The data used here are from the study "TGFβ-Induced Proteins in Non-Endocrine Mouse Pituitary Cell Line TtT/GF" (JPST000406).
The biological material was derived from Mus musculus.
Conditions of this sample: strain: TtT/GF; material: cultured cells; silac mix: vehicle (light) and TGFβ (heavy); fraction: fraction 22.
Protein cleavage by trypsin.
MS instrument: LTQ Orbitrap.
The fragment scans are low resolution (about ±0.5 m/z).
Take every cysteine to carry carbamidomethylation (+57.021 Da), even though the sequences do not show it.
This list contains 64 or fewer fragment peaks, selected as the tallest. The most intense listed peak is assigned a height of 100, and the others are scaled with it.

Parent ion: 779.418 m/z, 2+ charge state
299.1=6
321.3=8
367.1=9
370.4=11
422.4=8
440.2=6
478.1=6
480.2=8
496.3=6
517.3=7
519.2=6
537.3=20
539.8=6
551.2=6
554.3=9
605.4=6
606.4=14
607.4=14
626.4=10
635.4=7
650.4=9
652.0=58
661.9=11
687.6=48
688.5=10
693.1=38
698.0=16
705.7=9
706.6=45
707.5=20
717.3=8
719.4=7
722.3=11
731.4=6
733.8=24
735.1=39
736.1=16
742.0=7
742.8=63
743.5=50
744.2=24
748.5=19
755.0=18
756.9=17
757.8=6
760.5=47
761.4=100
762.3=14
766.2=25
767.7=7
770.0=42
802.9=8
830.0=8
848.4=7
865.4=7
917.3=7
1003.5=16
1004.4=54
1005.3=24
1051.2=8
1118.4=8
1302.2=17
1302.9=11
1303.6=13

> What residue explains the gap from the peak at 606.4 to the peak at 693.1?
Gap: 86.7 | Match: serine (S) | Residue mass: 87.0

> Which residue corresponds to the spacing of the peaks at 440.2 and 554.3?
Gap: 114.1 | Match: asparagine (N) | Residue mass: 114.0

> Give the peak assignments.
y3 +PAK(+6) at 321.3, y6 +PST at 606.4, y7 +S at 693.1, y10 +PTL at 1004.4, y13(2+) +PSN at 652.0, y14(2+) +A at 687.6, b5 at 440.2, b6 +N at 554.3, b9 +PTL at 865.4, b6-NH3 at 537.3, b9-NH3 at 848.4, y11 or b12-H2O at 1118.4, prec-H2O(2+) at 770.0, y10+i at 1005.3

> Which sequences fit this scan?
* SPAPSNPTLSPSTPAK(+6) (confidence 0.99)